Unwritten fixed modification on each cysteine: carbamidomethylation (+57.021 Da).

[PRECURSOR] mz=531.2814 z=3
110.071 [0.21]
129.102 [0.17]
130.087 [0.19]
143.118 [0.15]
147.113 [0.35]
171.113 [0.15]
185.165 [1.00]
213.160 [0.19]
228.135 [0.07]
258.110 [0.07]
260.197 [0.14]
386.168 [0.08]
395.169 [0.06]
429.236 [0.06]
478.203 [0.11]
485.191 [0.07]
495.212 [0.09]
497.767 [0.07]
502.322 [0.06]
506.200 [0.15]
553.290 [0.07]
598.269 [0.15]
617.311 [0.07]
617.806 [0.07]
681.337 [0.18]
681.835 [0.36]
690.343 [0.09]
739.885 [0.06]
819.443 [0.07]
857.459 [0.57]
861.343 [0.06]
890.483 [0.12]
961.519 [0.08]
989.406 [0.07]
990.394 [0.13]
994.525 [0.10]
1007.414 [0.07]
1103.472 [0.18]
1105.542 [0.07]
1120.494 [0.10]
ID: LVQEQHPEEELIK
Match confidence: secure, 99%
Molecular formula: C70H114N18O24
Calculated mass: 1590.8253 Da
Matched intensity: 75%
Backbone bonds with an ion: 7 of 12
From protein: Spectrin alpha chain, non-erythrocytic 1 (SPTAN1, G1T346)
Species: Oryctolagus cuniculus
Precursor neutral mass: 1590.822 Da
Fragment assignments: 185.165 a2; 857.459 y7; 681.835 y11-NH3++; 147.113 y1; 110.071 imm H; 130.087 y1-NH3; 213.160 b2; 681.337 y11-H2O++; 129.102 y1-H2O; 598.269 int(PEEEL); 260.197 y2; 994.525 y8; 690.343 y11++; 386.168 int(QEQ); 258.110 int(QE); 553.290 y9-NH3++; 485.191 int(PEEE); 497.767 y8++; 617.806 y10-NH3++; 228.135 int(VQ); 1105.542 y9-NH3; 617.311 y10-H2O++; 502.322 y4; 739.885 y12++; 395.169 int(EQH); 429.236 y7++

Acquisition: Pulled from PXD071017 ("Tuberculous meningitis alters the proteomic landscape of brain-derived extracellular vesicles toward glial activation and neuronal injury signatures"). This sample is of Oryctolagus cuniculus origin. Brain tissue EVs isolated by differential centrifugation and size exclusion chromatography; SDS solubilization, trypsin/LysC digestion, C18 desalting; nanoLC-MS/MS on Orbitrap Exploris 240, 110 min gradient, label-free. The sample: material: brain-derived extracellular vesicles. Digestion was done with trypsin. Spectrometer: Orbitrap Exploris 240.